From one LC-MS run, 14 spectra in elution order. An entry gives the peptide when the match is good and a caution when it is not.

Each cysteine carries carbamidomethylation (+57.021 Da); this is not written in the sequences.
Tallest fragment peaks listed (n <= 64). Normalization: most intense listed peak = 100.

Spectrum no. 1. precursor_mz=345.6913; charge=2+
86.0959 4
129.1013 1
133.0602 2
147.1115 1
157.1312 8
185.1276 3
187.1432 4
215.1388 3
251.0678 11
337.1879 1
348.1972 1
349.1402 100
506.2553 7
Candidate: AITGSNK (high, 90%)
Marked peaks:
ion	m/z
y1	147.1115
y5	506.2553
b2	185.1276
y1-H2O	129.1013
a2	157.1312
immonium L/I	86.0959

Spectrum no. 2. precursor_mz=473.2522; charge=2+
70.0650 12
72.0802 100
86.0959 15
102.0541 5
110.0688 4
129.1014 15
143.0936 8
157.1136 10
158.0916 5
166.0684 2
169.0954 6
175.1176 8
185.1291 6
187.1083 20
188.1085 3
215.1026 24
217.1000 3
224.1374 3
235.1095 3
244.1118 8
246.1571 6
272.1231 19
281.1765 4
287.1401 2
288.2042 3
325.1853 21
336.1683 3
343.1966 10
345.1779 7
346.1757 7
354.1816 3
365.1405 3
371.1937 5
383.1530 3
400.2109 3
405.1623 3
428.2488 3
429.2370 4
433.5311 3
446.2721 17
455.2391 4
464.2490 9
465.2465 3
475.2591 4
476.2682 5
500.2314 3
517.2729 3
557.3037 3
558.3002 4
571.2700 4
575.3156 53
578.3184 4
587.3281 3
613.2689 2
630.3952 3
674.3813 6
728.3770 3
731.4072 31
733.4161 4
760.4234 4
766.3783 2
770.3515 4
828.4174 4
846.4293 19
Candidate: VDGVEGTLR (very high, 99%)
Marked peaks:
ion	m/z
y1	175.1176
y2	288.2042
y4	446.2721
y5	575.3156
y6	674.3813
y7	731.4072
y8	846.4293
b2	215.1026
b3	272.1231
b4	371.1937
b5	500.2314
y1-NH3	158.0916
y4-NH3	429.2370
y5-H2O	557.3037
y8-H2O	828.4174
a2	187.1083
a4	343.1966
precursor-H2O²⁺	464.2490
immonium V	72.0802
immonium L/I	86.0959
immonium E	102.0541

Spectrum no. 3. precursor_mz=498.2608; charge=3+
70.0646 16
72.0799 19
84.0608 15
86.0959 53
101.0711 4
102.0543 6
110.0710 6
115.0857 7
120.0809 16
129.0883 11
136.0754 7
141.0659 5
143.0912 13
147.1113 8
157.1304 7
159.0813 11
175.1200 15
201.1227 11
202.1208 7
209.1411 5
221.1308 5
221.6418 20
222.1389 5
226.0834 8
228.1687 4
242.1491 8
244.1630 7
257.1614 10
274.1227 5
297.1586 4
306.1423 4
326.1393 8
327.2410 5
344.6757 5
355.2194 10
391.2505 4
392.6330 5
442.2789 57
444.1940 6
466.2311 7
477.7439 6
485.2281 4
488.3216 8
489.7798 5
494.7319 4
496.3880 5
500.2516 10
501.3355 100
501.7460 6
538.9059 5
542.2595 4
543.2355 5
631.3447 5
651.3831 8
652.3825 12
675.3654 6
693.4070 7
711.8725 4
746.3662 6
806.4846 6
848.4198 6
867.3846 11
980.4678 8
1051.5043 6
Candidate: ADEVHTVDIAPAVR (high, 90%)
Marked peaks:
ion	m/z
y1	175.1200
y4	442.2789
y4²⁺	221.6418
y5²⁺	257.1614
b8	867.3846
b9	980.4678
b10	1051.5043
immonium P	70.0646
immonium V	72.0799
immonium L/I	86.0959
immonium E	102.0543
immonium H	110.0710

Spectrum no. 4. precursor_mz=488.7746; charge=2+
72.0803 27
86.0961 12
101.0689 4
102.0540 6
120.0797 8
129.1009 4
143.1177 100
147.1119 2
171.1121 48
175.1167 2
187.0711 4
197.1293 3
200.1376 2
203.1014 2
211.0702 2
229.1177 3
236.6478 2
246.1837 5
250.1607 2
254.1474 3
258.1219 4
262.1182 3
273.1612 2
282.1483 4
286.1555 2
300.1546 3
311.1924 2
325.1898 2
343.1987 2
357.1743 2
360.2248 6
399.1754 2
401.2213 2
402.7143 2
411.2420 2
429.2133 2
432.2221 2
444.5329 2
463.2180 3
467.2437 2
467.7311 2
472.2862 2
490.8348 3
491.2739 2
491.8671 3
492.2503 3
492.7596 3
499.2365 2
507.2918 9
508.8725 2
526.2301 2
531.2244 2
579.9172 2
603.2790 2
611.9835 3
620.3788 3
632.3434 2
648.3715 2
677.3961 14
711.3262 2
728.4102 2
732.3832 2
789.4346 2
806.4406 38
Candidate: AVEGLFNVK (very high, 99%)
Marked peaks:
ion	m/z
y1	147.1119
y2	246.1837
y3	360.2248
y4	507.2918
y4²⁺	254.1474
y5	620.3788
y6	677.3961
y7	806.4406
b2	171.1121
b3	300.1546
b4	357.1743
y1-H2O	129.1009
y3-NH3	343.1987
b3-H2O	282.1483
a2	143.1177
EG internal	187.0711
VE internal	229.1177
FN internal	262.1182
GLFN internal	432.2221
immonium V	72.0803
immonium L/I	86.0961
immonium E	102.0540
immonium F	120.0797

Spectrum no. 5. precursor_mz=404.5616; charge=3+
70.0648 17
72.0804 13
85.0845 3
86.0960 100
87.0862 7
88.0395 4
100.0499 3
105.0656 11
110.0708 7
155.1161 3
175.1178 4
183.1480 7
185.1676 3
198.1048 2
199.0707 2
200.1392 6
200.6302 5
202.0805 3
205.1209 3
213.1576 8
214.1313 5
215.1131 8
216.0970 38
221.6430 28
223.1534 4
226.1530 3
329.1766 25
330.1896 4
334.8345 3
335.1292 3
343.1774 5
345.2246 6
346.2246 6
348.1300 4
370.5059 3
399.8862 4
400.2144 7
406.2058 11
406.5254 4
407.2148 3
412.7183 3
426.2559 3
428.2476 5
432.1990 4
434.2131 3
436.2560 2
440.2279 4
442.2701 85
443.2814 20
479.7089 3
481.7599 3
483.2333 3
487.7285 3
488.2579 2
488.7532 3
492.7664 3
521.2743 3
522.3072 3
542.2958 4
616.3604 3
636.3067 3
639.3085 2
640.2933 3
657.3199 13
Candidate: SQIVNDLPLGR (very high, 99%)
Marked peaks:
ion	m/z
y1	175.1178
y3	345.2246
y4	442.2701
y4²⁺	221.6430
b2	216.0970
b3	329.1766
b4	428.2476
b5	542.2958
b6	657.3199
y2-NH3	215.1131
b2-NH3	199.0707
b6-H2O	639.3085
b6-NH3	640.2933
IV internal	213.1576
immonium P	70.0648
immonium V	72.0804
immonium L/I	86.0960
immonium D	88.0395

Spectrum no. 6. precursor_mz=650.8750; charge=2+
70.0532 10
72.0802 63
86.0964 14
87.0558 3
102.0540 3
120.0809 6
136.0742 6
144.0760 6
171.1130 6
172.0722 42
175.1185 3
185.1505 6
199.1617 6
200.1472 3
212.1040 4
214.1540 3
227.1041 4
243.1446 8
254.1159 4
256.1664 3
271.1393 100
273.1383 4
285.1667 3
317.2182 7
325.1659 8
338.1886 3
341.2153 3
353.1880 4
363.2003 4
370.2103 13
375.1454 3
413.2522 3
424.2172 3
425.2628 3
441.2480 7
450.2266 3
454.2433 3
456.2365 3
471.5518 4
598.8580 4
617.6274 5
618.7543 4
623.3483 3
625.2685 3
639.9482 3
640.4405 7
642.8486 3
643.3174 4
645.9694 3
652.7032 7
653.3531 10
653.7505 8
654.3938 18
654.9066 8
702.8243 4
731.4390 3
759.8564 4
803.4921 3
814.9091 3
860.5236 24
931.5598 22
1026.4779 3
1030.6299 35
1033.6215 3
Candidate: NGVVAGYPLIGLK (high, 90%)
Marked peaks:
ion	m/z
y3	317.2182
y6	640.4405
y7	803.4921
y8	860.5236
y9	931.5598
y10	1030.6299
b2	172.0722
b3	271.1393
b4	370.2103
b5	441.2480
b3-NH3	254.1159
b4-NH3	353.1880
b5-NH3	424.2172
b7-H2O	643.3174
a1	87.0558
a2	144.0760
a3	243.1446
a5	413.2522
VA internal	171.1130
GVV internal	256.1664
immonium V	72.0802
immonium L/I	86.0964
immonium Y	136.0742

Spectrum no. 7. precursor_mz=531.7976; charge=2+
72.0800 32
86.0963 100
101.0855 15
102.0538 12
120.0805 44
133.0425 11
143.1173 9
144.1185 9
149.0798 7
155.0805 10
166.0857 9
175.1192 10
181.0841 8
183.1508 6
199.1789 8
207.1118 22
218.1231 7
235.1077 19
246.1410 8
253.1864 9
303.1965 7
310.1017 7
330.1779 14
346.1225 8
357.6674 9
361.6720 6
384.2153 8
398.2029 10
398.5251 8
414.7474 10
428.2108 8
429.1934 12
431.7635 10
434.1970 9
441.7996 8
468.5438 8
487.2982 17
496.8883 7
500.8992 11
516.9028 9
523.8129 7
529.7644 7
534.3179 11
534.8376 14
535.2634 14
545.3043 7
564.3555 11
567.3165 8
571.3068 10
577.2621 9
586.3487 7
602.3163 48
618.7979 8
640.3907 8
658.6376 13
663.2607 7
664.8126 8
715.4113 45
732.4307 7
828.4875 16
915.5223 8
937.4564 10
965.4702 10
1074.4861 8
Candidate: FSIIDALQR (very high, 99%)
Marked peaks:
ion	m/z
y1	175.1192
y4	487.2982
y5	602.3163
y6	715.4113
y7	828.4875
y7²⁺	414.7474
y8	915.5223
b2	235.1077
b3-H2O	330.1779
a2	207.1118
DALQ internal	428.2108
immonium L/I	86.0963
immonium F	120.0805

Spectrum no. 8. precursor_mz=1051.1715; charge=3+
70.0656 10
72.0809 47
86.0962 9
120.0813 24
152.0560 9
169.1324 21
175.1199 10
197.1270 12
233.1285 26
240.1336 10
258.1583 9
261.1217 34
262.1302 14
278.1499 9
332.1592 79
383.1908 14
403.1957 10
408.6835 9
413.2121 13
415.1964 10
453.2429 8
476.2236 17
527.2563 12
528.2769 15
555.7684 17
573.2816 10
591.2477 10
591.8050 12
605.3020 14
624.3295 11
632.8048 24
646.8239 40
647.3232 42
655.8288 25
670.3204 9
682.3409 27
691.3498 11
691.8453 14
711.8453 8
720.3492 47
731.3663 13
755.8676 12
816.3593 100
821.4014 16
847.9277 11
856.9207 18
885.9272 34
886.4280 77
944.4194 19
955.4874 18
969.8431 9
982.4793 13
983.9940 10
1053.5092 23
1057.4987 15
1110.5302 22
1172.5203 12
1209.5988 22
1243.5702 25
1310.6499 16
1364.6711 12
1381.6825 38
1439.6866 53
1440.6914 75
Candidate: FGGLDHAVNAAGVTAPYAPVADLQPQDWDR (very high, 99%)
Marked peaks:
ion	m/z
y1	175.1199
y3	476.2236
y4	591.2477
y6	816.3593
y6²⁺	408.6835
y7	944.4194
y8	1057.4987
y9	1172.5203
y10	1243.5702
y12	1439.6866
y12²⁺	720.3492
y13²⁺	755.8676
y15²⁺	885.9272
b10	982.4793
b11	1053.5092
b11²⁺	527.2563
b12	1110.5302
b12²⁺	555.7684
b13	1209.5988
b13²⁺	605.3020
b14	1310.6499
b14²⁺	655.8288
b15	1381.6825
b15²⁺	691.3498
b17²⁺	821.4014
b18²⁺	856.9207
y12-NH3²⁺	711.8453
b14-H2O²⁺	646.8239
b14-NH3²⁺	647.3232
b15-NH3	1364.6711
b15-H2O²⁺	682.3409
b16-NH3²⁺	731.3663
b18-H2O²⁺	847.9277
PV-CO internal	169.1324
PV internal	197.1270
PY-CO internal	233.1285
PY internal	261.1217
APY internal	332.1592
PVAD internal	383.1908
APYA internal	403.1957
PYAPV internal	528.2769
PVADLQ internal	624.3295
immonium P	70.0656
immonium V	72.0809
immonium L/I	86.0962
immonium F	120.0813
b15²⁺ M+1	691.8453
y12 M+1	1440.6914

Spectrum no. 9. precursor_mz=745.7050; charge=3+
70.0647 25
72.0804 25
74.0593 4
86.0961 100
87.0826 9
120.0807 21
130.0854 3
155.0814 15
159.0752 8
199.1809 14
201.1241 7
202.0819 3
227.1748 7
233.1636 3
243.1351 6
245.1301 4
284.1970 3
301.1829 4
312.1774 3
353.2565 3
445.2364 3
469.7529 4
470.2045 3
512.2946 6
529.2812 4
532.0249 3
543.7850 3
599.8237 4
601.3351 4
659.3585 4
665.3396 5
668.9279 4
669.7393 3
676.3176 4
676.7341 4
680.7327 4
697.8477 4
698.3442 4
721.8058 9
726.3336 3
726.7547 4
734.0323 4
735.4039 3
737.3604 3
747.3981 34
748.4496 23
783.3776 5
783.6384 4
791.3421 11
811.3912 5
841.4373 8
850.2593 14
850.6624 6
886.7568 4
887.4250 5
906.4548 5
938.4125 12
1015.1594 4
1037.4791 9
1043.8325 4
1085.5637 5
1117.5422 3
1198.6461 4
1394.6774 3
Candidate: VSLELGGNAPFIVFDDADLDK (high, 90%)
Marked peaks:
ion	m/z
y1²⁺	74.0593
y6	676.3176
y7	791.3421
y8	938.4125
y9	1037.4791
y12	1394.6774
y12²⁺	697.8477
b9	841.4373
b11	1085.5637
b12	1198.6461
y1-NH3	130.0854
SL internal	201.1241
LE internal	243.1351
PF internal	245.1301
immonium P	70.0647
immonium V	72.0804
immonium L/I	86.0961
immonium F	120.0807
y12²⁺ M+1	698.3442

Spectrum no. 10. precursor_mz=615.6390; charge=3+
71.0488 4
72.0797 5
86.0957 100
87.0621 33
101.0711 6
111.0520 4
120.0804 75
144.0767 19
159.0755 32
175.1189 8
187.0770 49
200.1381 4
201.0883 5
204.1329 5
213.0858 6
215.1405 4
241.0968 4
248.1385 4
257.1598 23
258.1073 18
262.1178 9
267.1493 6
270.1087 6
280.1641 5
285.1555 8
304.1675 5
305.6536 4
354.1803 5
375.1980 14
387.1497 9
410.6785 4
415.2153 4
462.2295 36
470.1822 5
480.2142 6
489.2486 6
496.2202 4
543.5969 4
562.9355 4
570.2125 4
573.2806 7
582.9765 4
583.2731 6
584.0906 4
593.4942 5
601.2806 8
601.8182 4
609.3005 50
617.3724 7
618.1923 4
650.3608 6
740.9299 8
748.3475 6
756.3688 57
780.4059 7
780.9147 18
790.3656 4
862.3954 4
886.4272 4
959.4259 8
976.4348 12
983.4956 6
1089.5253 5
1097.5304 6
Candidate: FEDKAGAEQIIMHAER (moderate, 80%) / other (very low, 20%)
Marked peaks:
ion	m/z
y1	175.1189
y2	304.1675
y3	375.1980
y6	756.3688
b9	976.4348
b10	1089.5253
b11²⁺	601.8182
b9-NH3	959.4259
b9-NH3²⁺	480.2142
KAG internal	257.1598
immonium L/I	86.0957
immonium Q	101.0711
immonium F	120.0804
Further peaks fit a co-eluting peptide: DAAETLFNNLFFSAER [z=3] - b3 258.1073, b4 387.1497, y4 462.2295, b6 601.2806, y5 609.3005, b7 748.3475, b8 862.3954, y8 983.4956, y9 1097.5304

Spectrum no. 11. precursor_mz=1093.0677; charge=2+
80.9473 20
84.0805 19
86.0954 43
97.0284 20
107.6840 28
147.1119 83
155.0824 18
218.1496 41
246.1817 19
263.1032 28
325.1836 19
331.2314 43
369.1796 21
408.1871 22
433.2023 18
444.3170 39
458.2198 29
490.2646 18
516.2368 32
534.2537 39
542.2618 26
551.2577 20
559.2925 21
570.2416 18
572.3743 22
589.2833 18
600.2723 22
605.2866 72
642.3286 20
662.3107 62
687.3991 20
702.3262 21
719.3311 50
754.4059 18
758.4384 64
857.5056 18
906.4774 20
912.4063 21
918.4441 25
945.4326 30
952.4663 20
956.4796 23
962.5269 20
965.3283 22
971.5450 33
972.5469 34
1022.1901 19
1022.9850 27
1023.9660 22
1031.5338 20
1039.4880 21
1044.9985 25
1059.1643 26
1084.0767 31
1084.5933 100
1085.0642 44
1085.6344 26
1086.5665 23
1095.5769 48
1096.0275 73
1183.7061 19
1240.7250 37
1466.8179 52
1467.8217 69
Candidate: FDLGTAGGPEGVLNVADQLIAK (very high, 99%)
Marked peaks:
ion	m/z
y1	147.1119
y2	218.1496
y3	331.2314
y4	444.3170
y5	572.3743
y6	687.3991
y7	758.4384
y8	857.5056
y9	971.5450
y11	1183.7061
y12	1240.7250
y14	1466.8179
b2	263.1032
b4	433.2023
b5	534.2537
b6	605.2866
b7	662.3107
b8	719.3311
b10	945.4326
b5-H2O	516.2368
precursor-H2O²⁺	1084.0767
GP internal	155.0824
immonium K-NH3	84.0805
immonium L/I	86.0954
y9 M+1	972.5469
y14 M+1	1467.8217

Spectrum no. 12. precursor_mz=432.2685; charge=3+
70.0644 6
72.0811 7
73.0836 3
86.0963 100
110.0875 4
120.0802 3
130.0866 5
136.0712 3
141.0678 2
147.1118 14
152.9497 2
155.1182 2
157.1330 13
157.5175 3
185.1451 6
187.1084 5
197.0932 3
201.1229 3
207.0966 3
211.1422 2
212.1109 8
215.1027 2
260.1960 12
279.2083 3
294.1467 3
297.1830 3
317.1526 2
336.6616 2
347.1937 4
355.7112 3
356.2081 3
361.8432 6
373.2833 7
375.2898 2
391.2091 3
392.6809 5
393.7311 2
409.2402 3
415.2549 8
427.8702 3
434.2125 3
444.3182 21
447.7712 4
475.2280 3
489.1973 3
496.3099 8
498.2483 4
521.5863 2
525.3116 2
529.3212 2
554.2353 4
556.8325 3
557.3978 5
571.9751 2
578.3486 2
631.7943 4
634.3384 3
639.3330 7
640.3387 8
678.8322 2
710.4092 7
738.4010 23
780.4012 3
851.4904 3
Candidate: LGIEPDLLLLAK (moderate, 70%) / other (very low, 30%)
Marked peaks:
ion	m/z
y1	147.1118
y4	444.3182
y5	557.3978
y5²⁺	279.2083
b7	738.4010
b8	851.4904
y1-NH3	130.0866
y2-NH3	201.1229
a7	710.4092
immonium P	70.0644
immonium L/I	86.0963

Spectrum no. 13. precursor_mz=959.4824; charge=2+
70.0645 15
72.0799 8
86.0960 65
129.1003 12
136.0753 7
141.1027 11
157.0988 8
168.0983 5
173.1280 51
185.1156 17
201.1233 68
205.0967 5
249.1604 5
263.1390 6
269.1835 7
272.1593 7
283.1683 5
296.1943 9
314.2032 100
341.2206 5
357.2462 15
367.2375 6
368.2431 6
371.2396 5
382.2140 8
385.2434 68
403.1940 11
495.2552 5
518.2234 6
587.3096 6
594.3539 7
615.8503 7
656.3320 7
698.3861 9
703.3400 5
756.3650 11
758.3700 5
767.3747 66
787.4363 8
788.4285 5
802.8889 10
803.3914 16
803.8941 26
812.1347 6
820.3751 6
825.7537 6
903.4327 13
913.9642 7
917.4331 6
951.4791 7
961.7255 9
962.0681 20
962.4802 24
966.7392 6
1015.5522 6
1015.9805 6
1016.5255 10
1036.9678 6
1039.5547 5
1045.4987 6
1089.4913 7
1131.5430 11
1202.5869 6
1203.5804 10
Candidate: SIIAPSFADIFFNNSFK (very high, 99%)
Marked peaks:
ion	m/z
y4	495.2552
y6	756.3650
y7	903.4327
y8	1016.5255
y9	1131.5430
y10	1202.5869
y13²⁺	767.3747
y14²⁺	802.8889
b2	201.1233
b3	314.2032
b4	385.2434
b8	787.4363
b10	1015.5522
y1-H2O	129.1003
y13-H2O²⁺	758.3700
b3-H2O	296.1943
b4-H2O	367.2375
b7-H2O	698.3861
a2	173.1280
a4	357.2462
APSF internal	403.1940
PSFAD internal	518.2234
immonium P	70.0645
immonium L/I	86.0960
y14²⁺ M+1	803.3914
y14²⁺ M+2	803.8941

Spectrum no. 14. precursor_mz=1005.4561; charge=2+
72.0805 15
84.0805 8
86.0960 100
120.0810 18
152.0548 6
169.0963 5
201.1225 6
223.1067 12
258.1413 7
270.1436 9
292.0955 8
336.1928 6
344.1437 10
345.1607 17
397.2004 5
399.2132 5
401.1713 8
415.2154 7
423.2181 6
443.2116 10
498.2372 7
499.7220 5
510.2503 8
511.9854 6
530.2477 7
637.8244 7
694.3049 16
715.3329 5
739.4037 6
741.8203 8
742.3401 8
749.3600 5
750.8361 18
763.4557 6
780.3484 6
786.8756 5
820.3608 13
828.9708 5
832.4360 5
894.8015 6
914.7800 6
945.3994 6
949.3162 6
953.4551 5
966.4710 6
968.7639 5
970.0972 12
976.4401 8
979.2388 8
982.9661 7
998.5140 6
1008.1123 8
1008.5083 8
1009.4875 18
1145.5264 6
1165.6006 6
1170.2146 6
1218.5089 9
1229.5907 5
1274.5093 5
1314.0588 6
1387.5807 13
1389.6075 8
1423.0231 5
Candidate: EDVVSGQDDVDDLLSSLGF (very high, 99%)
Marked peaks:
ion	m/z
y2	223.1067
y3	336.1928
y4	423.2181
y5	510.2503
y9	966.4710
b3	344.1437
b4	443.2116
b5	530.2477
b7	715.3329
b12	1274.5093
b13	1387.5807
a4	415.2154
SLG internal	258.1413
immonium V	72.0805
immonium L/I	86.0960
immonium F	120.0810

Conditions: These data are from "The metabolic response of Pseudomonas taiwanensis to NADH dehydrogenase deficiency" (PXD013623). The sample was obtained from Pseudomonas taiwanensis. The study tests whether the three respiratory-chain NADH dehydrogenases of the obligate aerobe Pseudomonas taiwanensis are essential, and how knocking out their genes affects physiology and metabolism. Proteomes of wild type and knockout strains were sampled at early, mid and late exponential growth. Cells sampled at OD600 0.5, 2.5 and after glucose depletion; proteins extracted from biomass and prepared for shotgun proteomics by a published protocol; LC-MS on an Agilent 6550 iFunnel Q-TOF. The sample: strain: VLB120; material: cells. The digestion used trypsin. Instrument of acquisition: 6550 iFunnel Q-TOF LC/MS.